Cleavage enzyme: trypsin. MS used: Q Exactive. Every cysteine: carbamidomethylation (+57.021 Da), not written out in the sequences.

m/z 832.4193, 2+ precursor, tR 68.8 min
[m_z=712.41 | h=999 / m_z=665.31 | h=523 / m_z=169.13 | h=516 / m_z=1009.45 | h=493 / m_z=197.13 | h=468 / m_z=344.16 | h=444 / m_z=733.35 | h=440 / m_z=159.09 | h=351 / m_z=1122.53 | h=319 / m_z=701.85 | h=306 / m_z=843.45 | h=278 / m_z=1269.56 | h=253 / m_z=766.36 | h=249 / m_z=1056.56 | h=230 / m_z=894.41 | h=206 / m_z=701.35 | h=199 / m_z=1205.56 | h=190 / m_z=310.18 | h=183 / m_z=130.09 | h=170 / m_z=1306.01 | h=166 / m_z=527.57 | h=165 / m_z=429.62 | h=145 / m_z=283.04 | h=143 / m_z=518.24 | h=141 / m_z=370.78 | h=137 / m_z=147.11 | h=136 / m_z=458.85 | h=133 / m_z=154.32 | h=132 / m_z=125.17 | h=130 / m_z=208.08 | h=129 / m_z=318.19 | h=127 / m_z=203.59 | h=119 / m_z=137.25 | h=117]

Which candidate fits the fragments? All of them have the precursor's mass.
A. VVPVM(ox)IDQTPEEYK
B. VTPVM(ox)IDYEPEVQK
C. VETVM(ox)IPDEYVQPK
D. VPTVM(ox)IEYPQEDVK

A, sequence VVPVM(ox)IDQTPEEYK. Matched b and y ions stand at 9 for A, 1 for B, 1 for C and 2 for D.

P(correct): 99%
Peak assignments: 130.09 is y1-NH3; 147.11 is y1; 310.18 is y2; 344.16 is internal PVM(ox); 665.31 is y5; 701.35 is y12-CH4SO²⁺; 701.85 is y12-CH4SO²⁺ iso1; 733.35 is y12²⁺; 766.36 is y6; 894.41 is y7; 1009.45 is y8; 1122.53 is y9; 1269.56 is y10